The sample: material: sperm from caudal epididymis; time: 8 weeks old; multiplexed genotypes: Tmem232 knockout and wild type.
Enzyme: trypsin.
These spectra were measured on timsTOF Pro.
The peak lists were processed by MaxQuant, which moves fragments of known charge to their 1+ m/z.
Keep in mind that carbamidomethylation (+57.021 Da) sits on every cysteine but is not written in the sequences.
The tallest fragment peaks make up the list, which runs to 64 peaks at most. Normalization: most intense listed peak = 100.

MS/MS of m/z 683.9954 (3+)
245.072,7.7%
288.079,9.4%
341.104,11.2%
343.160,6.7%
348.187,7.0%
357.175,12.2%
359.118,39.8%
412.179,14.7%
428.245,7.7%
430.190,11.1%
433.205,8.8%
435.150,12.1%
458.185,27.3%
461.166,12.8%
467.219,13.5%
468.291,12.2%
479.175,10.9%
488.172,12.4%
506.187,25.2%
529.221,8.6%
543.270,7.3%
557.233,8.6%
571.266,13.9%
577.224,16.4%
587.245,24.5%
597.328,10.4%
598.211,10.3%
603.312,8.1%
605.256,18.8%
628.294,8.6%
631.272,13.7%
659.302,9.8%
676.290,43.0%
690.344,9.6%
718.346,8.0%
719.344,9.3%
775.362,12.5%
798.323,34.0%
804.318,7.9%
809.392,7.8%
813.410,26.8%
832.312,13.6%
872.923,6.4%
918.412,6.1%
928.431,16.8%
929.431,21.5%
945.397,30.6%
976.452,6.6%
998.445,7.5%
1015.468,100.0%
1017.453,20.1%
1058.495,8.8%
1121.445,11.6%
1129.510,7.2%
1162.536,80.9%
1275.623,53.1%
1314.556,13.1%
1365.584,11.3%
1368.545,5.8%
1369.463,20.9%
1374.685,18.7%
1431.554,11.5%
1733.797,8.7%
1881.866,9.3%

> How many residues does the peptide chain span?
Residue count: 19.

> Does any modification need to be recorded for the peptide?
No modifications to list.

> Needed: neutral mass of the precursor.
From (m/z − 1.00728) × 3 we get 2048.964 Da.

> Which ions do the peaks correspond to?
468.291: y4+
597.328: y5+
813.410: y7+
928.431: y8+
1015.468: y9+
1162.536: y10+
1275.623: y11+
1374.685: y12+
809.392: y15++
433.205: b4+
605.256: b6+
676.290: b7+
775.362: b8+
998.445: y9-NH3+
587.245: b6-H2O+
343.160: GDAV internal
359.118: DGDA internal
435.150: FDGD internal
479.175: FSDE internal

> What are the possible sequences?
1. VAFDGDAVLFSDESEHIAK (confidence 0.99)